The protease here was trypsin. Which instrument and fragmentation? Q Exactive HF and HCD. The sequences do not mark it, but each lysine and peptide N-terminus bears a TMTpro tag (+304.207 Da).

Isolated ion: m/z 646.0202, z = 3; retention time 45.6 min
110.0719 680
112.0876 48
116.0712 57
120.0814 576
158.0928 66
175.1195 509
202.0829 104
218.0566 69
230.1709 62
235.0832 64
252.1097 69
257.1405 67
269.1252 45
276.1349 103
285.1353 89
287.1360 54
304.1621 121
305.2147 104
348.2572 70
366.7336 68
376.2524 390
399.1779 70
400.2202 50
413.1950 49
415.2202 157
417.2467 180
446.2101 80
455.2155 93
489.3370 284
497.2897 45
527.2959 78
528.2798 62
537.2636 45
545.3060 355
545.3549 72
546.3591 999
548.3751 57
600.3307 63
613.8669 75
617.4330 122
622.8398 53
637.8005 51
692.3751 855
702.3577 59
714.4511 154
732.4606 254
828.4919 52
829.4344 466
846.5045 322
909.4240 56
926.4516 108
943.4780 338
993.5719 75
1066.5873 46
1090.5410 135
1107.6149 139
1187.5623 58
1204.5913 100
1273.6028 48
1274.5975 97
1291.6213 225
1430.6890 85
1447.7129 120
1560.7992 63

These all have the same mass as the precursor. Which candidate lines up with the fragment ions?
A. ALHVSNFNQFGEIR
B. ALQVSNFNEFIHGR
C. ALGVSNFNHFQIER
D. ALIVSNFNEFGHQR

Chosen: C (ALGVSNFNHFQIER). b and y ions that find a matching peak: 6 for A, 5 for B, 21 for C and 5 for D.

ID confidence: 0.99
Peak labels:
546.3591	b3+
692.3751	y5+
110.0719	Imm-H
120.0814	Imm-F
175.1195	y1+
829.4344	y6+
376.2524	b1+
545.3060	y4+
943.4780	y7+
846.5045	b6+
489.3370	b2+
732.4606	b5+
1291.6213	y10+
417.2467	y3+
415.2202	y6++
714.4511	b5-H2O+
1107.6149	b8+
1090.5410	y8+
304.1621	y2+
1447.7129	y12+
926.4516	y7-NH3+
202.0829	int SN
305.2147	tag ion
276.1349	int FQ
1204.5913	y9+
1274.5975	y10-NH3+
285.1353	int HF
1430.6890	y12-NH3+
527.2959	y4-H2O+
993.5719	b7+
348.2572	a1+
399.1779	int FNH
252.1097	int NH
257.1405	int HF-CO
158.0928	y1-NH3+
1560.7992	y13+
528.2798	y4-NH3+
1187.5623	y9-NH3+
287.1360	y2-NH3+
622.8398	b9++
828.4919	b6-H2O+
637.8005	y10-NH3++
400.2202	y3-NH3+
413.1950	int HFQ
1273.6028	y10-H2O+
112.0876	Imm-R-NH3
537.2636	y8-NH3++